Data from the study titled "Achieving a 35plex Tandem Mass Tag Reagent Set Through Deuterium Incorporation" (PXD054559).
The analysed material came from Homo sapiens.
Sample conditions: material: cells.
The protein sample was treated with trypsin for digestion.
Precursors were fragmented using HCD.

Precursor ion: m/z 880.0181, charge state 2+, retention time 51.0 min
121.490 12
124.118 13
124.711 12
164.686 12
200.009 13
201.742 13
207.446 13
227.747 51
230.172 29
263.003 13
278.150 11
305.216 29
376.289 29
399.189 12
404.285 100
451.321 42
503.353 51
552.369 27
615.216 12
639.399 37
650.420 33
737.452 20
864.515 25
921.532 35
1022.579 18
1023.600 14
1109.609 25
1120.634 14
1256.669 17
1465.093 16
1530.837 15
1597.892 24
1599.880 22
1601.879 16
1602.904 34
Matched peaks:
404.285 b1
503.353 b2
451.321 y1
639.399 y3
921.532 y6
650.420 b3
376.289 a1
305.216 intact tag
552.369 y2
1109.609 y8
864.515 y5
737.452 b4
1022.579 y7
1120.634 b8
Putative peptide: (tmtpro)-VVFSTGPQSTK(tmtpro) (confidence 99%)
Mods: a TMTpro tag on the N-terminus and a TMTpro tag on K11 | Theoretical neutral mass: 1758.0173 Da | Precursor mass error: +2.5 ppm | Matched intensity: 56% | From protein: Protein arginine N-methyltransferase 3 (PRMT3, O60678) | Species: Homo sapiens | Observed mass: 1758.022 Da